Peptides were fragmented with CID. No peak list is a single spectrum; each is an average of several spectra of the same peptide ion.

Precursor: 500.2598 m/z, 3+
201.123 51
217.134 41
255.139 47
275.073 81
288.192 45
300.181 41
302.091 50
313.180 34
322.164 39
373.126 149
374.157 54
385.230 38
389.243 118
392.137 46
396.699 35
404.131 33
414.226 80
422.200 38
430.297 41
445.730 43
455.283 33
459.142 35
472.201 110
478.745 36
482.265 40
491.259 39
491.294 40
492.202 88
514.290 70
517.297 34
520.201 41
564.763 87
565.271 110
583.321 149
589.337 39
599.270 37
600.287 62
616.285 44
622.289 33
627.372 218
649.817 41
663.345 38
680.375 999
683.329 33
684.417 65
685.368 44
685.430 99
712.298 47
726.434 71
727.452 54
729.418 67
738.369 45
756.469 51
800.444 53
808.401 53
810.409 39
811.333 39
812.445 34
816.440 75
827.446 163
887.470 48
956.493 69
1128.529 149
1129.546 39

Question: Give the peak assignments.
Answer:
288.19 y2 +LR
389.24 y3 +T
583.32 y5 +GH
680.38 y6 +P
827.45 y7 +F
414.23 y7 2+
956.49 y8 +E
478.75 y8 2+
1128.53 y10 +GD
564.76 y10 2+
600.29 y11 2+ +A
649.82 y12 2+ +V
201.12 b2 +SL
300.18 b3 +V
255.14 y4-NH3 2+
663.35 y6-NH3
810.41 y7-NH3
302.09 GDE internal
373.13 AGDE internal
392.14 DEF internal
565.27 y10 2+ isotope
1129.55 y10 isotope

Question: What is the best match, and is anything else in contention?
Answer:
1. SLVAGDEFPGHTLR | almost certain, 99%

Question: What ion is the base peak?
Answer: You are looking at y6 at m/z 680.375, which corresponds to the last 6 residues (PGHTLR), charge 1+.

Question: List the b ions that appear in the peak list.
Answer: b2 and b3.

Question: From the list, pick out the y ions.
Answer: y2, y3, y5, y6, y7, y8, y10, y11 and y12.

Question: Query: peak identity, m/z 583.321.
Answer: The ion at m/z 583.321 is y5, corresponding to the last 5 residues (GHTLR), charge 1+.